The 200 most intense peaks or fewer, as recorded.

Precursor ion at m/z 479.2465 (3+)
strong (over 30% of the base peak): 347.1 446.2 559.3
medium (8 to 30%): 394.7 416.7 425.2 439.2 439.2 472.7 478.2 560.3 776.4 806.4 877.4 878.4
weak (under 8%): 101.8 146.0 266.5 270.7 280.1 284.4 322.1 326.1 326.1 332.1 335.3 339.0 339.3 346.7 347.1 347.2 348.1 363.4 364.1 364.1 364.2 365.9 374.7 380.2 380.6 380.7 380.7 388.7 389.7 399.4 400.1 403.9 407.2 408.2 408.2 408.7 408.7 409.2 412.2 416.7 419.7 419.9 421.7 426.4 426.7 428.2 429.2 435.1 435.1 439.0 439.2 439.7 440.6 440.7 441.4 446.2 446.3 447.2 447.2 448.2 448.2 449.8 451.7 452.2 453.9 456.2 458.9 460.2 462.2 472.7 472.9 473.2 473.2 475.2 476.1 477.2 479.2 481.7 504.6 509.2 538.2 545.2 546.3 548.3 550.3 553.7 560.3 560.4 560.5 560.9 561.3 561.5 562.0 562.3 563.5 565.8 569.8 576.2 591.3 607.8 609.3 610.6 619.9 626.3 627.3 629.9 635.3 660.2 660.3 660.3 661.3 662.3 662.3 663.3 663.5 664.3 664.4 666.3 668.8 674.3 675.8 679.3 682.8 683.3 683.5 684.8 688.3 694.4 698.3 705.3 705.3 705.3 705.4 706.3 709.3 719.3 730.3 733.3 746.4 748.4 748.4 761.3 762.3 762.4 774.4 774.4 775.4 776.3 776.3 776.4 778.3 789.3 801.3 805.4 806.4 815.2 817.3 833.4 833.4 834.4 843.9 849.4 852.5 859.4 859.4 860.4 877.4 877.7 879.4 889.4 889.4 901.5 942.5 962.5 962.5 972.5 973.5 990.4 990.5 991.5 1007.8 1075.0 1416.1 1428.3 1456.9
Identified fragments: y3 at 347.1; y4 at 446.2; y5 at 559.3; y6 at 660.3; y7 at 774.4; b4 at 435.1; b5 at 548.3; b6 at 662.3; b7 at 776.4; b8 at 877.4; b8++ at 439.2; b9 at 990.5; y4-H2O at 428.2; y5 isotope at 560.3
Matches:
  APEHLNNTLVGDR - very high
Mods: none; Chemical formula: C60H98N20O21; Error: -2.7 ppm; Matched intensity: 27%; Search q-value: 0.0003; Protein: Chloroplast light-harvesting complex I protein (Lhca9, A8HPE0); Measured neutral mass: 1434.718 Da

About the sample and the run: The sample analysed here came from Euglena gracilis. Recorded for this sample: strain: NIES-48; material: cells; treatment: anaerobic (sealed, dark, no shaking, 2 days); medium: nitrogen-free modified Cramer-Myers medium pH 3.5; extract: K-epsilon-GG ubiquitin remnant peptide enrichment; method: timsTOF HT, 60 min gradient, DDA. The digest was prepared with trypsin. Fragments were measured at unit resolution, so match them within 0.5 m/z.